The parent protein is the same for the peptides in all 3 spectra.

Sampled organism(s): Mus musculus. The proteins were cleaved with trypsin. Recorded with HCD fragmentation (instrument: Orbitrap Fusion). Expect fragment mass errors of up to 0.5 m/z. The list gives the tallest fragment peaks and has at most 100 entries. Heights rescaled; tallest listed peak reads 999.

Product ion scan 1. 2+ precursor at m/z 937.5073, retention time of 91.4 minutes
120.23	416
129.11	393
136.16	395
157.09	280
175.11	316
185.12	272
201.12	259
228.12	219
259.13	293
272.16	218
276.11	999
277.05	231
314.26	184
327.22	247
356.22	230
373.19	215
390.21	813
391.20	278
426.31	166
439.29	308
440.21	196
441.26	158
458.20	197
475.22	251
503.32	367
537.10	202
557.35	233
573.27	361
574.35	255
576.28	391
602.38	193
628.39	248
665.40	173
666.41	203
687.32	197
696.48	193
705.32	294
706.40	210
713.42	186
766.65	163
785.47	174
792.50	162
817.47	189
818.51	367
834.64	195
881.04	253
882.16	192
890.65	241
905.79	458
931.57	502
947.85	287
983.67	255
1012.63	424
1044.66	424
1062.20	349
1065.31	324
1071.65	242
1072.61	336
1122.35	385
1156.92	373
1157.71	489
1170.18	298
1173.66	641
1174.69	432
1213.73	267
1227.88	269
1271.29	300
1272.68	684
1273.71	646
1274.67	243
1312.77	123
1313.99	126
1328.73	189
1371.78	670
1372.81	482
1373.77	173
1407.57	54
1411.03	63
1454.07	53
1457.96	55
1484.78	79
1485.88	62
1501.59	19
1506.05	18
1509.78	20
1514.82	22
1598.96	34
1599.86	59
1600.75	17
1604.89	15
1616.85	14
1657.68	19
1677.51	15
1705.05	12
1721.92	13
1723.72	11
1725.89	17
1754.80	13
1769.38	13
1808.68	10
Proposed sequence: FQNIVVEILIEHYEK (confidence 0.99)
Interpreted peaks:
129.11	y1-H2O
136.16	Y immonium
259.13	b2-NH3 or y2-NH3
276.11	y2 or b2
373.19	b3-NH3
390.21	b3
391.20	b3+i
439.29	y3
475.22	a4
503.32	b4
576.28	y4
602.38	b5
687.32	y5-H2O
705.32	y5
818.51	y6
931.57	y7
1044.66	y8
1173.66	y9
1174.69	y9+i
1272.68	y10
1273.71	y10+i
1371.78	y11
1372.81	y11+i
1484.78	y12
1485.88	y12+i

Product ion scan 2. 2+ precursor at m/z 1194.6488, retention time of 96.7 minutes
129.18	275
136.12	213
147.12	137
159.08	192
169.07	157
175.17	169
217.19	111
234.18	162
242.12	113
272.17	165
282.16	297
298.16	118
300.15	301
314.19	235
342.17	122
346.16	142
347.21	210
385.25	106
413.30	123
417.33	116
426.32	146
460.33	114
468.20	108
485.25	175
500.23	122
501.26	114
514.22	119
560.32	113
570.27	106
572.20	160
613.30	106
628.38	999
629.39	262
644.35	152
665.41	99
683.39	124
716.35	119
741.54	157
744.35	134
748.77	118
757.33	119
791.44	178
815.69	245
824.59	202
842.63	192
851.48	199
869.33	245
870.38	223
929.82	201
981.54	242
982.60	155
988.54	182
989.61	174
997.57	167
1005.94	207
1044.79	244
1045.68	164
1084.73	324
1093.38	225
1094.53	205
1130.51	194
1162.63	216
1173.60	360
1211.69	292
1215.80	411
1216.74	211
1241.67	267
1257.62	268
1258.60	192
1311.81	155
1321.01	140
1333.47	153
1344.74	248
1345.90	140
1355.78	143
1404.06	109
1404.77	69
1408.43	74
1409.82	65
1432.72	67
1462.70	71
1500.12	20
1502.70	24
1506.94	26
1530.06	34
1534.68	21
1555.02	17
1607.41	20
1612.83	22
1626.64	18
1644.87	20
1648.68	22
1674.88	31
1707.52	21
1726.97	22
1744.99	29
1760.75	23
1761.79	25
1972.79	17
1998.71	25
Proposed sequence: LWLEAMDGKEPIYTLPAIISK (confidence 0.99)
Interpreted peaks:
129.18	y1-H2O
136.12	Y immonium
147.12	y1
159.08	W immonium
217.19	y2-NH3
234.18	y2
272.17	a2
282.16	b2-H2O
300.15	b2
347.21	y3
385.25	a3
413.30	b3
460.33	y4
613.30	b5
628.38	y6
629.39	y6+i
716.35	a6
741.54	y7
744.35	b6
824.59	b14²⁺ or y8-H2O
842.63	y8
988.54	y9-NH3 or y18²⁺
1173.60	b10
1215.80	y11
1216.74	y11+i
1344.74	y12
1345.90	y12+i
1530.06	y14
1644.87	y15

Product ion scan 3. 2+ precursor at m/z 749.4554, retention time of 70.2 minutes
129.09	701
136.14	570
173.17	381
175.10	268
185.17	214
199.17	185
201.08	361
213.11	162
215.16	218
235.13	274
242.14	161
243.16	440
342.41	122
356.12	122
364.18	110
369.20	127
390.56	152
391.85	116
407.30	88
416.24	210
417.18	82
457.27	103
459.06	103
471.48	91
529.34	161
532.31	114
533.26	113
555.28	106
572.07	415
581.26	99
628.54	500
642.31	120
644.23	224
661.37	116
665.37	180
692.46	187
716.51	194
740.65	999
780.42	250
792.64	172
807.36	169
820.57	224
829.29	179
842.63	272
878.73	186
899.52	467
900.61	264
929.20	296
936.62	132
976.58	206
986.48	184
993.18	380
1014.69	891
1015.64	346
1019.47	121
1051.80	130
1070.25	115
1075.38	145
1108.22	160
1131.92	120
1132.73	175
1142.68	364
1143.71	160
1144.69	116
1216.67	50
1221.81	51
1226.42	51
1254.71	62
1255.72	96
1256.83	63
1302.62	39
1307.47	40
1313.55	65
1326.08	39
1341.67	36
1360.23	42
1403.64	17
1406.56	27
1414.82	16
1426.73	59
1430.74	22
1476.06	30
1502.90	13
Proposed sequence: ELLKDGSLLIGALR (confidence 0.99)
Interpreted peaks:
175.10	y1
215.16	a2
243.16	b2
356.12	b3
416.24	y4
417.18	y4+i
529.34	y5
572.07	y11²⁺
581.26	b5-H2O
628.54	y12²⁺
642.31	y6
740.65	precursor-H2O²⁺
842.63	y8
899.52	y9
900.61	y9+i
1014.69	y10
1015.64	y10+i
1142.68	y11
1143.71	y11+i
1255.72	y12
1256.83	y12+i

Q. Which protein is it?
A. Rho GTPase-activating protein 42 (Arhgap42, B2RQE8).

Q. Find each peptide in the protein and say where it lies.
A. ELLKDGSLLIGALR (38-51), LWLEAMDGKEPIYTLPAIISK (330-350), FQNIVVEILIEHYEK (522-536).

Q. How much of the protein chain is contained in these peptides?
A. 6%, that is 50 of 841 residues.